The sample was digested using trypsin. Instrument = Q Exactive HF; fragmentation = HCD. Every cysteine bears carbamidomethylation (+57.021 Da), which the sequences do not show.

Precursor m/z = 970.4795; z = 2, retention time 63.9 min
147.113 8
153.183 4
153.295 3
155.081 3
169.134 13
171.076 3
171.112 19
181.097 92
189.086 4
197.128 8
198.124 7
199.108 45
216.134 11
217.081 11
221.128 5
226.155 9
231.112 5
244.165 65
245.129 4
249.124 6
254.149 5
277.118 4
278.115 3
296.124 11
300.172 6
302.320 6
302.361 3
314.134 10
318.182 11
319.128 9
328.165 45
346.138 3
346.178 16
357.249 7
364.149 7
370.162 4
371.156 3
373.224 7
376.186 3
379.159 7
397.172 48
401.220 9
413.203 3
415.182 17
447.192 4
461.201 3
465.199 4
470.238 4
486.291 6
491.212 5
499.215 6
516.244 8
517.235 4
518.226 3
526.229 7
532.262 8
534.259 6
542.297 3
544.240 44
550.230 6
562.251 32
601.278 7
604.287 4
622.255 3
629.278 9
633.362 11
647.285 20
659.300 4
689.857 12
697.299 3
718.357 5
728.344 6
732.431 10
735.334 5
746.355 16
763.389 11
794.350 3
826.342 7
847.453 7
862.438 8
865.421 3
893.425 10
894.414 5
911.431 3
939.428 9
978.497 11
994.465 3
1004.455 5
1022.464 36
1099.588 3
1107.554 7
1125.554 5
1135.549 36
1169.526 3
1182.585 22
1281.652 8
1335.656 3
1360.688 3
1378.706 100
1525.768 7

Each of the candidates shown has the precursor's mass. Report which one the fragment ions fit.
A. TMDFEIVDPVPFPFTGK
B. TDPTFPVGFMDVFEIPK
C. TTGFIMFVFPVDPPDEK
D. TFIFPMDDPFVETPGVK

The peptide is TDPTFPVGFMDVFEIPK (B). Number of matched b and y ions: 1 for A, 21 for B, 1 for C and 2 for D.

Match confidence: 0.99
Identified fragments:
ion	m/z
y1	147.11
internal-PV-CO	169.13
internal-PT-CO	171.11
internal-PT-H2O	181.10
a2	189.09
internal-PV	197.13
internal-PT	199.11
b2	217.08
internal-TF-CO	221.13
y2-H2O	226.16
internal-TF-H2O	231.11
y2	244.17
internal-FP	245.13
internal-TF	249.12
internal-PVG	254.15
internal-FE	277.12
b3-H2O	296.12
b3	314.13
internal-PTF-H2O	328.17
internal-PTF	346.18
y3	357.25
internal-VFE	376.19
b4-H2O	397.17
internal-FPVG	401.22
b4	415.18
internal-DPTF	461.20
y4	486.29
internal-DVFE	491.21
internal-PVGFM	532.26
a5	534.26
internal-PTFPV	542.30
b5-H2O	544.24
b5	562.25
y5	633.36
internal-PVGFMD	647.29
b6	659.30
y12++	689.86
y6	732.43
y13++	763.39
y7	847.45
y15++	862.44
y16-NH3++	911.43
y8	978.50
y9-H2O	1107.55
y9	1125.55
y10	1182.59
y11	1281.65
y12-H2O	1360.69
y12	1378.71
y13	1525.77